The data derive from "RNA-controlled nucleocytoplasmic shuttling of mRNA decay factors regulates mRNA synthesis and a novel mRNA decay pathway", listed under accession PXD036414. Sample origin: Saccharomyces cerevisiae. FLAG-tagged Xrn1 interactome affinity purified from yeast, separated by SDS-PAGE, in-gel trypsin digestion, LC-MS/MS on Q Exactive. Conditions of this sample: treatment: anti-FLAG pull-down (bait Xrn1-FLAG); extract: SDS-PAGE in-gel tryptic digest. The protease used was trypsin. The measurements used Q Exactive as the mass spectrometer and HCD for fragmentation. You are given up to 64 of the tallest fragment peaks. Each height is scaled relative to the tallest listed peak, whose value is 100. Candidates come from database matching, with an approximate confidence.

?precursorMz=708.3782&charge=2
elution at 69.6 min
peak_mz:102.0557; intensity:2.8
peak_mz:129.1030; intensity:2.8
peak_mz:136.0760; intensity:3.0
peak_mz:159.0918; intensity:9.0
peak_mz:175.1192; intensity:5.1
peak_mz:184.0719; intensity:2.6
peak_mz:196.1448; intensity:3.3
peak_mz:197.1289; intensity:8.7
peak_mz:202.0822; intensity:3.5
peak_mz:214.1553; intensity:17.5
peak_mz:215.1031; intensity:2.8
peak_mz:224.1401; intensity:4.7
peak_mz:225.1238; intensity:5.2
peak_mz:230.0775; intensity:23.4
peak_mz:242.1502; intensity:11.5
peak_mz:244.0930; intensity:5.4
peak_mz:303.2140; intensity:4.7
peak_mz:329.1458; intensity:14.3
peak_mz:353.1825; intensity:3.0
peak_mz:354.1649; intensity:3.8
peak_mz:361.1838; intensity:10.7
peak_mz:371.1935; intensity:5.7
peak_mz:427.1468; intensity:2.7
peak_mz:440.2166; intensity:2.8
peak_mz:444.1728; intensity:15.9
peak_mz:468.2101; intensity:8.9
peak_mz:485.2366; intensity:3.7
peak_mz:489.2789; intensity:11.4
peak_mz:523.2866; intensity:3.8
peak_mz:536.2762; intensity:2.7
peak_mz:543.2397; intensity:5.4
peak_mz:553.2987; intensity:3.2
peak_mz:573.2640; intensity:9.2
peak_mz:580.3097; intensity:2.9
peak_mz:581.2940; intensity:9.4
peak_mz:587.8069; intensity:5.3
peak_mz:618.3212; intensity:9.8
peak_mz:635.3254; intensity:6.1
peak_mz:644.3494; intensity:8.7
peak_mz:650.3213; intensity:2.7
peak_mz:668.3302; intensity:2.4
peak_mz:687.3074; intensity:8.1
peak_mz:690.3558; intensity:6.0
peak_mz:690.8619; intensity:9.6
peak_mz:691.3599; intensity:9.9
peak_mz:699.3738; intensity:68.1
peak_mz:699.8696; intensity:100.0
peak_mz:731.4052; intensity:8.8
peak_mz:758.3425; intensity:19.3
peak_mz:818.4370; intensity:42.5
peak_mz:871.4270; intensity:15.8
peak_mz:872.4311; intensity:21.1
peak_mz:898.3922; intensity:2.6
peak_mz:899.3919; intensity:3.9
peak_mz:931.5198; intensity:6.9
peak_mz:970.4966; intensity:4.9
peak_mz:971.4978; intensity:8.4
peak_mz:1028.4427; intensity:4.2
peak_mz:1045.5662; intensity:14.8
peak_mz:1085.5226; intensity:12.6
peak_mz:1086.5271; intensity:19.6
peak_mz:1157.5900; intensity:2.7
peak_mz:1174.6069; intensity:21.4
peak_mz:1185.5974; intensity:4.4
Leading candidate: QLENISLEGERK (confidence 0.99)
Mods: none
Calculated monoisotopic mass: 1414.7416 Da
Precursor mass error: +0.2 ppm
Share of listed intensity explained: 59%
Protein: 5'-3' exoribonuclease 1 (XRN1, P22147)
Neutral mass: 1414.742 Da
Order taken from the database: G9-E10
Interpreted peaks: 102.06 immonium E; 129.10 y1-H2O; 214.16 a2; 224.14 b2-H2O; 225.12 b2-NH3; 242.15 b2; 244.09 EN internal; 303.21 y2; 353.18 b3-H2O; 354.16 b3-NH3; 371.19 b3; 468.21 b4-NH3; 485.24 b4; 489.28 y4; 523.29 y9^2; 580.31 b5-H2O; 581.29 b5-NH3; 587.81 y10^2; 618.32 y5; 635.33 b11^2; 644.35 y11^2; 668.33 b6-NH3; 699.37 p-H2O^2; 699.87 p-NH3^2; 731.41 y6; 818.44 y7; 931.52 y8; 1045.57 y9; 1157.59 y10-NH3; 1174.61 y10